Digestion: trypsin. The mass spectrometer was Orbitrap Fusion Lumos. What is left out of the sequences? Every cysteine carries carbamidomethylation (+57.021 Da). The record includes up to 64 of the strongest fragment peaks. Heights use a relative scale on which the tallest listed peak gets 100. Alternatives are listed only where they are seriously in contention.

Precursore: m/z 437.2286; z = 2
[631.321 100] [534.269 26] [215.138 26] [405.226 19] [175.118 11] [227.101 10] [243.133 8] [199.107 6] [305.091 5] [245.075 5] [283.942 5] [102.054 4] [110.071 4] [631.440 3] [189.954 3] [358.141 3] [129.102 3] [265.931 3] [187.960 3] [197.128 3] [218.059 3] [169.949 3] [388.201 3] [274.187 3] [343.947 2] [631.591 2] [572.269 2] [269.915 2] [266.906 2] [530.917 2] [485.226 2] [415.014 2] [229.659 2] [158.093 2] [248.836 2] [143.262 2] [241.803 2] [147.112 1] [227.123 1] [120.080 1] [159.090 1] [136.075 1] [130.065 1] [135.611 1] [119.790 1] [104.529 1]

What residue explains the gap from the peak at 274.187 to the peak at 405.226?
Taking the difference yields 131.039, in agreement with methionine (M), residue mass 131.040.

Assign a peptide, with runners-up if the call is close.
LEPEMVR (confidence 99%)

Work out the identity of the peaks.
175.118: y1
274.187: y2
405.226: y3
534.269: y4
631.321: y5
243.133: b2
158.093: y1-NH3
388.201: y3-NH3
215.138: a2
199.107: int(EP-CO)
227.101: int(EP)
358.141: int(PEM)
102.054: imm E